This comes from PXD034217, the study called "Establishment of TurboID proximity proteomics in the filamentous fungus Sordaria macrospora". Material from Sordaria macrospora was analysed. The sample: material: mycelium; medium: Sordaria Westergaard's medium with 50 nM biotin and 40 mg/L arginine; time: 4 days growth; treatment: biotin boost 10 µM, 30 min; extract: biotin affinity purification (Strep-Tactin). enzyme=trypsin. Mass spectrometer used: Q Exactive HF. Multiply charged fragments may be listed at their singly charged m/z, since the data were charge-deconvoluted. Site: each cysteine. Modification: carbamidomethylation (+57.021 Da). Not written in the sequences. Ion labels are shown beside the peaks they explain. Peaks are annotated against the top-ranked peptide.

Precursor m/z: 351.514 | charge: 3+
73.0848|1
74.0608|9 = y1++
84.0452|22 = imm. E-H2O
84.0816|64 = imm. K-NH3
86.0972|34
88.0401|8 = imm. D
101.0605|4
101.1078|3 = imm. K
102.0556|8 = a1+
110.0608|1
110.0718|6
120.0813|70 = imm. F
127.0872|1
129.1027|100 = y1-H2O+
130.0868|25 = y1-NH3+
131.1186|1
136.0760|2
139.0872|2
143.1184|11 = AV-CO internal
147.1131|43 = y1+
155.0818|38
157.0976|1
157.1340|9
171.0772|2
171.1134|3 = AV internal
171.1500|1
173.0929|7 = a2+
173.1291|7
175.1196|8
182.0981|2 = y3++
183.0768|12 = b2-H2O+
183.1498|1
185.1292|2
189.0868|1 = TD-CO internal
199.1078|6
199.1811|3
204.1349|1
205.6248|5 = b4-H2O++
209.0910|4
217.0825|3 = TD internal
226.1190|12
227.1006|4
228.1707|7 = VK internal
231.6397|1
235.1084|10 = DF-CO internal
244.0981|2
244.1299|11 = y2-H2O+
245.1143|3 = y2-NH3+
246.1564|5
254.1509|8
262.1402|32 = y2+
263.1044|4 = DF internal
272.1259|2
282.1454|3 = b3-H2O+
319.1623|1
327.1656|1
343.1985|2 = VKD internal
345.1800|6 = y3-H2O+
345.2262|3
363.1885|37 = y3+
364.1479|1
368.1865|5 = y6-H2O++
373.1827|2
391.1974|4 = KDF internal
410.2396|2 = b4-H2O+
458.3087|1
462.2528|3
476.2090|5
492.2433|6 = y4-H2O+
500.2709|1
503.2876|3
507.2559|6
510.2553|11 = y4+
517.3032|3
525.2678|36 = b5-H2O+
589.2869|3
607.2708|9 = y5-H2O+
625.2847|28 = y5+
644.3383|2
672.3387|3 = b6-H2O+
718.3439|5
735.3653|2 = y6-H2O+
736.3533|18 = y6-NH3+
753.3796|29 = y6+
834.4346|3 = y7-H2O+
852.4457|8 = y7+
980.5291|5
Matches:
1) EAVKDFTDK | very high, 99%
Mods: none
Bond coverage: 7 of 8
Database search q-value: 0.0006
Organism: Sordaria macrospora
Termini: one end was not made by the enzyme
Order taken from the database: E1-A2